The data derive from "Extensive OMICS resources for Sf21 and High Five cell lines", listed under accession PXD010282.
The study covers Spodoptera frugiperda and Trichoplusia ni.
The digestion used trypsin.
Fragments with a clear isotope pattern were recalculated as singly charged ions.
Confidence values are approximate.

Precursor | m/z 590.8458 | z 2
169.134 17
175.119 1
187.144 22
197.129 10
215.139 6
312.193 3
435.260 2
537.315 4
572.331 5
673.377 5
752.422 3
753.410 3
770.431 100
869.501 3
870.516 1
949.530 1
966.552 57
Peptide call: TLPVPTHLFR [0.99]
PTMs: none | Formula: C56H89N15O13 | Calculated mass: 1179.6764 Da | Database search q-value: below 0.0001 | Residues whose order the peaks leave open: T1-L2, H7-F9
Explained peaks:
770.431  y6
966.552  y8
187.144  a2
197.129  b2-H2O
215.139  b2
572.331  y4
673.377  y5
869.501  y7
312.193  b3
753.410  y6-NH3
752.422  y6-H2O
949.530  y8-NH3
175.119  y1